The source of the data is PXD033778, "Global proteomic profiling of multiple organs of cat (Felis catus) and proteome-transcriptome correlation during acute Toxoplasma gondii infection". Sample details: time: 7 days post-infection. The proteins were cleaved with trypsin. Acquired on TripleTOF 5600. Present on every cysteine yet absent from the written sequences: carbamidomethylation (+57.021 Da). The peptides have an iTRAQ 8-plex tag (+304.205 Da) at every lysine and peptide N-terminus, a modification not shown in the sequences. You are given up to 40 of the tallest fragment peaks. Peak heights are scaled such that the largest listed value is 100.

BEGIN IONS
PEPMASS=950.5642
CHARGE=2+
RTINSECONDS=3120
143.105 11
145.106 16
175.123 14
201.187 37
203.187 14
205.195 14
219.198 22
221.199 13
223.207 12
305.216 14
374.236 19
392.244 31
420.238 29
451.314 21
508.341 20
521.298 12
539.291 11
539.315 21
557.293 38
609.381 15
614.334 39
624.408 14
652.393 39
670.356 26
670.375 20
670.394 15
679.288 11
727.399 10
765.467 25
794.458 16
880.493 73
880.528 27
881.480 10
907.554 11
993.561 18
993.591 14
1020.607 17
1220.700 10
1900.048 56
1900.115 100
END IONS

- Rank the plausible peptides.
  1. SFLLDLLNATGK	almost certain, 99%

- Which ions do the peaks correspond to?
  451.314  y1
508.341  y2
609.381  y3
794.458  y5
907.554  y6
392.244  b1
539.315  b2
652.393  b3
765.467  b4
880.493  b5
993.591  b6
1220.700  b8
521.298  b2-H2O
624.408  a3
1900.115  precursor

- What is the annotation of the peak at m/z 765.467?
  The signal at m/z 765.467 corresponds to b4, namely the first 4 residues (SFLL), charge 1+.

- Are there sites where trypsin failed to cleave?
  It has none.

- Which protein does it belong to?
  RNA helicase (DDX3X, A0ABI7VTC2), residues 429 to 440 (other genes whose proteins hold it: 1).